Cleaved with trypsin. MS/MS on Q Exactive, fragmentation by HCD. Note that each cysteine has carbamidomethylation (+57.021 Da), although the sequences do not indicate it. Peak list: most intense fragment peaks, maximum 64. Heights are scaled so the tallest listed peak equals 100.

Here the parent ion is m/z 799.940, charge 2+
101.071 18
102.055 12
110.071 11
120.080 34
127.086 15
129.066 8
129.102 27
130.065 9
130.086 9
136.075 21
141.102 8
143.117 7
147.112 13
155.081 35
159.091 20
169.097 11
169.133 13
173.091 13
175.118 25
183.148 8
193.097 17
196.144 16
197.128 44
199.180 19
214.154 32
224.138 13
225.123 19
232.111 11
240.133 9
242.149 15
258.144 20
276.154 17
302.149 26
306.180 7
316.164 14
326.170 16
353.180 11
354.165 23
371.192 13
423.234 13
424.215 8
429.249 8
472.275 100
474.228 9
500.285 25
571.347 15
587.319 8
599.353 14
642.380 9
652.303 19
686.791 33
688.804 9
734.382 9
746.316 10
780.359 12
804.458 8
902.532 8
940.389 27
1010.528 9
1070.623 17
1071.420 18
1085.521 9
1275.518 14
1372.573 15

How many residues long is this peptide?
Length: 15 residues.

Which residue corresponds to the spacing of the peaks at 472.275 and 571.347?
They sit 99.072 apart, and that matches valine (V) (residue mass 99.068).

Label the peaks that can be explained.
a1 101.071; imm(E) 102.055; imm(F) 120.080; y1-H2O 129.102; y1-NH3 130.086; y1 147.112; a2 214.154; b2-H2O 224.138; b2-NH3 225.123; b2 242.149; y2-H2O 258.144; y2 276.154; int(PAF) 316.164; int(PVE) 326.170; b3-H2O 353.180; b3-NH3 354.165; b3 371.192; b4-H2O 424.215; int(PAFL) 429.249; y4 472.275; int(PAFLA) 500.285; y5 571.347; int(PAFLAV) 599.353; y6 642.380; y8 902.532; b10-H2O 1010.528; y10 1070.623

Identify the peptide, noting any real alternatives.
QLEASPAFLAVPVEK
Confidence in the match: secure
Other possibilities: none

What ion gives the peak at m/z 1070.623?
m/z 1070.623: y10, the last 10 residues (PAFLAVPVEK), charge 1+.

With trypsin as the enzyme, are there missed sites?
None.

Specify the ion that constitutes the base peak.
The m/z 472.275 peak is y4, meaning the last 4 residues (PVEK), charge 1+.

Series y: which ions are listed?
y1, y2, y4, y5, y6, y8 and y10.